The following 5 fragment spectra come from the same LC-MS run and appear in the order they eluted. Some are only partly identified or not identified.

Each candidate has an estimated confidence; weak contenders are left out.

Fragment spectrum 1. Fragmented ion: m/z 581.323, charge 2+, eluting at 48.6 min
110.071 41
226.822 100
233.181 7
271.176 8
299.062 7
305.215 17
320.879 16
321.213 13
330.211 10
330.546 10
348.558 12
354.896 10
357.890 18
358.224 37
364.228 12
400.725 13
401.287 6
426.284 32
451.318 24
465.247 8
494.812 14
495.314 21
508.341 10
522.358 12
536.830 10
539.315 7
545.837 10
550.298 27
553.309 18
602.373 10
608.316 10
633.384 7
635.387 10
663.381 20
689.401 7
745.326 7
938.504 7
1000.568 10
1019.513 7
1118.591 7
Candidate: no peptide assigned

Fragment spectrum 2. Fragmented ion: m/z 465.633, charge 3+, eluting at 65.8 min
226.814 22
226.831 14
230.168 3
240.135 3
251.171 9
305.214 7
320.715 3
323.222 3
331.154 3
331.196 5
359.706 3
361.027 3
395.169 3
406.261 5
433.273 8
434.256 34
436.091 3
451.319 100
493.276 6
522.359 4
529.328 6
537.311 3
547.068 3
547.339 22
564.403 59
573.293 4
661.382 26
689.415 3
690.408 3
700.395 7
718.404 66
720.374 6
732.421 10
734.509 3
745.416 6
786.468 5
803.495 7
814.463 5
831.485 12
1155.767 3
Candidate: (tmtpro)-EINGLIK(tmtpro)
Match confidence: good, 95%
What each peak is: 451.319: y1 | 718.404: b4 | 564.403: y2 | 434.256: b1 | 661.382: b3 | 547.339: b2 | 831.485: b5 | 305.214: cleaved tag | 700.395: b4-H2O | 803.495: a5 | 529.328: b2-H2O | 406.261: a1 | 814.463: b5-NH3 | 734.509: y4 | 690.408: a4

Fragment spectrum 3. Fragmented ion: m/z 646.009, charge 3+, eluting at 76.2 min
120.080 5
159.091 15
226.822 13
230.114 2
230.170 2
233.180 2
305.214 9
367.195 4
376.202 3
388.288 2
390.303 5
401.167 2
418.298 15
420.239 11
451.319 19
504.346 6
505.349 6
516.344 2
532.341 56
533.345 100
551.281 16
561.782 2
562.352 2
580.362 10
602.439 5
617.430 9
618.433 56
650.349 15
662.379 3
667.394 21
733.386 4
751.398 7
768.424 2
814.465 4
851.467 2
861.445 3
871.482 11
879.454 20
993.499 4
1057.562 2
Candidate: unassigned

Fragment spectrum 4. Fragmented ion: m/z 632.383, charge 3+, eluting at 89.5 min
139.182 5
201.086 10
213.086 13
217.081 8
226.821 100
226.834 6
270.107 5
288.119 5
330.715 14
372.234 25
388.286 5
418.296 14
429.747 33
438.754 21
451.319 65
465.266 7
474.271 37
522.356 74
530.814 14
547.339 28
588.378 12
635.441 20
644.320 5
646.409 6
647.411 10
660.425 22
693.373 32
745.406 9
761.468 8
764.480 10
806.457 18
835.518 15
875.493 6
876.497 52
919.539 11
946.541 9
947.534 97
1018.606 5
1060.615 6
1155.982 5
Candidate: (tmtpro)-ELLTDNVIELK(tmtpro)
Match confidence: fair, 75%
Could also be: something else [speculative, 25%]
What each peak is: 451.319: y1 | 876.497: b5 | 547.339: b2 | 660.425: b3 | 761.468: b4

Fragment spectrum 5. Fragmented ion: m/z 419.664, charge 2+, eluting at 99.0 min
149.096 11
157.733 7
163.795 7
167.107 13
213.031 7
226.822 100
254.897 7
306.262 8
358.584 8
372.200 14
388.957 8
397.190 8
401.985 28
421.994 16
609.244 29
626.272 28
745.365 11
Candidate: no reliable match

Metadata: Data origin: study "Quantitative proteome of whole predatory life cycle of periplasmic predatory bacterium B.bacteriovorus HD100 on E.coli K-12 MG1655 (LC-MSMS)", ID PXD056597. In terms of species, the sample is from Bdellovibrio bacteriovorus HD100. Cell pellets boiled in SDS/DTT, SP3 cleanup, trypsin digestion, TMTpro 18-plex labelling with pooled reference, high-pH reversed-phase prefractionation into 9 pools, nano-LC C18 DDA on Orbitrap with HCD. Proteins were proteolysed with trypsin. Spectra from Orbitrap Fusion Lumos.